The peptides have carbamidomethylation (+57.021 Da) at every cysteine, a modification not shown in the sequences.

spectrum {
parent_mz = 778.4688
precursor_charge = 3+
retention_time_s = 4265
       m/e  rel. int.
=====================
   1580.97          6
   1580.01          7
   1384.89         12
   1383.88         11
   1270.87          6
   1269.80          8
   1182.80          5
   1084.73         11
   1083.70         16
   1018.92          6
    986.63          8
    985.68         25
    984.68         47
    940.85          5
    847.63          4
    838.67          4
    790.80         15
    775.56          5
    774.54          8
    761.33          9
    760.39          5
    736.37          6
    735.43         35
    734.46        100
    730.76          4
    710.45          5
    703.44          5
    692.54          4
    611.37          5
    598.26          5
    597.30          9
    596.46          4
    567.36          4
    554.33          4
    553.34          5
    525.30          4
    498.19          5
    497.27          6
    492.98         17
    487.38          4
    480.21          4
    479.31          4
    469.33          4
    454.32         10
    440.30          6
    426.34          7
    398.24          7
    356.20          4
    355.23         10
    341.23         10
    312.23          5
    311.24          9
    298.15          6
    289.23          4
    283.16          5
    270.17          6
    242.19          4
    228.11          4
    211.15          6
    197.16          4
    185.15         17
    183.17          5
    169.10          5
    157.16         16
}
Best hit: ALIGVVSNPVNSVVPIASEVLKK
Posterior probability: 0.99
PTMs: none | Monoisotopic mass: 2332.3730 Da | Error: +5.0 ppm | Bonds covered: 15 of 22 | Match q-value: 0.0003 | Organism: Trypanosoma brucei
Peak labels: 487.38 is y4+ | 703.44 is y6+ | 774.54 is y7+ | 984.68 is y9+ | 492.98 is y9++ | 1083.70 is y10+ | 1182.80 is y11+ | 1269.80 is y12+ | 1383.88 is y13+ | 692.54 is y13++ | 1580.01 is y15+ | 790.80 is y15++ | 847.63 is y16++ | 940.85 is y18++ | 185.15 is b2+ | 298.15 is b3+ | 355.23 is b4+ | 454.32 is b5+ | 553.34 is b6+ | 469.33 is y4-H2O+ | 838.67 is y16-H2O++ | 567.36 is b12-H2O++ | 157.16 is a2+ | 270.17 is a3+ | 775.56 is y7+ isotope | 985.68 is y9+ isotope | 1084.73 is y10+ isotope | 1270.87 is y12+ isotope | 1580.97 is y15+ isotope

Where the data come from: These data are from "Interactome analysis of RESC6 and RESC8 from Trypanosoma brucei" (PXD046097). The sample was sourced from Trypanosoma brucei. Recorded for this sample: strain: procyclic form 29-13; material: mitochondrial extract; extract: streptavidin pulldown of biotinylated proteins; genotype: RESC6-TurboID, RESC14 RNAi. Proteins were digested with trypsin. Note that the data were acquired on Orbitrap Fusion Lumos with HCD fragmentation. Fragment masses are of low resolution, good to about 0.5 m/z.